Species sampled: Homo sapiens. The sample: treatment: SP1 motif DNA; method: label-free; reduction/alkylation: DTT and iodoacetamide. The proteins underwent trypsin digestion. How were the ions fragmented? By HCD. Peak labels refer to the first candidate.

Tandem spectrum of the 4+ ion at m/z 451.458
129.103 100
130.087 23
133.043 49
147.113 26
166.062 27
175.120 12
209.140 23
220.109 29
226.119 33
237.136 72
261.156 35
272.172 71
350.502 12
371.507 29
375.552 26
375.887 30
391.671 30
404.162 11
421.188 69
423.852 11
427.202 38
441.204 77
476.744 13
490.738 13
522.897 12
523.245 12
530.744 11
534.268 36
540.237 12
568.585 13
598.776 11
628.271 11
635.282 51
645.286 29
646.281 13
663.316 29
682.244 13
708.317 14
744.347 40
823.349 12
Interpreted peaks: 147.113 y(1) +K | 261.156 y(2) +N | 421.188 y(3) +C(+57.02) | 534.268 y(4) +L | 663.316 y(5) +E | 823.349 y(6) +C(+57.02) | 598.776 y(9)(2+) +HHV | 522.897 y(13)(3+) | 568.585 y(14)(3+) +H | 237.136 b(2) +VH | 744.347 b(7) | 441.204 b(8)(2+) +H | 490.738 b(9)(2+) +V | 635.282 b(11)(2+) +C(+57.02)E | 423.852 b(11)(3+) | 129.103 y(1)-H2O | 130.087 y(1)-NH3 | 404.162 y(3)-NH3 | 646.281 y(5)-NH3 | 209.140 a(2) | 133.043 imm C(cam)
Top hit: VHSQ(+0.98)GPHHVC(+57.02)ELC(+57.02)NK
Certainty: firm
Elemental formula: C74H115N25O24S2
Calculated monoisotopic mass: 1801.7988 Da
Matched intensity: 62%
Bond coverage: 11 of 14